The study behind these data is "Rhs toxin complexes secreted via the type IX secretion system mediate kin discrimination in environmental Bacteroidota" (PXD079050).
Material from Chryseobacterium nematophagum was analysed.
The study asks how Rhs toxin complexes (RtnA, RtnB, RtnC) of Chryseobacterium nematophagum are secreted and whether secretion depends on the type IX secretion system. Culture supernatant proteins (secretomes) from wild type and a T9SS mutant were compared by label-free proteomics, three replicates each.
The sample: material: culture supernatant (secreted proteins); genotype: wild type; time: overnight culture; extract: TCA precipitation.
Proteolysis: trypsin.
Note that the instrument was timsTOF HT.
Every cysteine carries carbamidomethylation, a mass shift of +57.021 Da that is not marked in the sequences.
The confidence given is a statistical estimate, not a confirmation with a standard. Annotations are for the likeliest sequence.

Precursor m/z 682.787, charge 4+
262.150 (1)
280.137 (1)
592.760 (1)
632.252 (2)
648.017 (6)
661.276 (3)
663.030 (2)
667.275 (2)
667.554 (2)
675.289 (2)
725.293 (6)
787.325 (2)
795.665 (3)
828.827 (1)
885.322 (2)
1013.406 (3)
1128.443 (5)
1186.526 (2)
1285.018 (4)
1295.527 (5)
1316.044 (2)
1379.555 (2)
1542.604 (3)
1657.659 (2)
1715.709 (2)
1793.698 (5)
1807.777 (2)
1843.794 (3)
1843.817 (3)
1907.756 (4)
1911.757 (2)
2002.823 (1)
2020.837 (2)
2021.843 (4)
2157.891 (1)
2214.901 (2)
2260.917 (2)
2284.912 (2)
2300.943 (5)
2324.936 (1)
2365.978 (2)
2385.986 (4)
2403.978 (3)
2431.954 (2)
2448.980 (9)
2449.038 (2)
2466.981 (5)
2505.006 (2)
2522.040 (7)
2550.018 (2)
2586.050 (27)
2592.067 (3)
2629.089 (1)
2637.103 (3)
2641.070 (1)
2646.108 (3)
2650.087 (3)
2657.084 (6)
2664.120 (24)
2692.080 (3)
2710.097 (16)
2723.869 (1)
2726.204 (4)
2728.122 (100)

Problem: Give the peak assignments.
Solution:
262.150 y2
725.293 y6
885.322 y7
1013.406 y8
1128.443 y9
1379.555 y11
1542.604 y12
828.827 y13++
1793.698 y14
1907.756 y15
2020.837 y16
2157.891 y17
2214.901 y18
2448.980 y20
2586.050 y21
2657.084 y22
280.137 b3
1186.526 b11
675.289 b12++
1715.709 b15
1843.794 b16
2466.981 b21
2002.823 y16-H2O
2284.912 y19-NH3
2431.954 y20-NH3
2522.040 y21-CH4SO
1285.018 y21-NH3++
2728.122 precursor
2021.843 y16 13C

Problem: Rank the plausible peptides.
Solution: {"AAHM(+15.99)SGHLNHNYNHDKCSCTDSR": 0.99}

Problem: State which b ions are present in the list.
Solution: b3, b11, b12, b15, b16 and b21.

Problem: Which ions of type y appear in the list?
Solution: y2, y6, y7, y8, y9, y11, y12, y13, y14, y15, y16, y17, y18, y20, y21 and y22.

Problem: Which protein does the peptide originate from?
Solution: TonB C-terminal domain-containing protein (D1631_06030, A0A3M7TFV9), residues 97 to 119; it is shared, with other genes numbering 1.

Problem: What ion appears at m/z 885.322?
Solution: The peak at m/z 885.322 is the ion y7, which here means the last 7 residues (CSCTDSR), charge 1+.